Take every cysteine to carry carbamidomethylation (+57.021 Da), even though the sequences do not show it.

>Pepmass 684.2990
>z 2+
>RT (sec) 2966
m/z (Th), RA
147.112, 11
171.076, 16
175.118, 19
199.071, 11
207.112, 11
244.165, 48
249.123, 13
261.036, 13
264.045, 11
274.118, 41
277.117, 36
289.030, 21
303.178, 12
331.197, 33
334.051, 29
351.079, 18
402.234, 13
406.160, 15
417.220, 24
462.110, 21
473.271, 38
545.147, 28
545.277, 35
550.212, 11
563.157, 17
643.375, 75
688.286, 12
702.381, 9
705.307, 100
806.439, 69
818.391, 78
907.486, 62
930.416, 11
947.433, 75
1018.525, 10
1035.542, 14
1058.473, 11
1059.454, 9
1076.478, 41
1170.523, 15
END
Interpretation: GSFEELCQNQR [99%]
Formula: C55H86N18O21S; Monoisotopic mass: 1366.5936 Da; Error: -7.4 ppm; Cleavages seen: 8 of 10; Protein match: Long-chain-fatty-acid--CoA ligase (Acsl5, A0A8C2MK35); Protein positions: 604-614; Protein's organism: Cricetulus griseus; Observed mass: 1366.583 Da
Marked peaks:
  175.118 y1
  249.123 FE-28 internal
  274.118 b3-18
  277.117 FE internal
  303.178 y2
  406.160 FEE internal
  417.220 y3
  545.277 y4
  550.212 b5
  688.286 y5-17
  705.307 y5
  818.391 y6
  947.433 y7
  1058.473 y8-18
  1059.454 y8-17
  1076.478 y8

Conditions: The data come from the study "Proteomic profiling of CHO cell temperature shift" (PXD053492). Organism(s): Cricetulus griseus. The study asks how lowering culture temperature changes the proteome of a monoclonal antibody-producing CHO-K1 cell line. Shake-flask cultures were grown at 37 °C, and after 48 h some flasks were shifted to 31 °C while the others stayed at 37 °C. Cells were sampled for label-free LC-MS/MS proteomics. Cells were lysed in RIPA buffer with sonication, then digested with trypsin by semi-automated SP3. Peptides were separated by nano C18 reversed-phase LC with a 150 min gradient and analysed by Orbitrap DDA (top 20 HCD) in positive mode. Conditions of this sample: strain: CHO-K1 (monoclonal antibody producing); material: cells; medium: SFM-II; treatment: temperature shift to 31 °C. The protein sample was treated with trypsin for digestion. Acquisition details: instrument Orbitrap Eclipse, fragmentation HCD.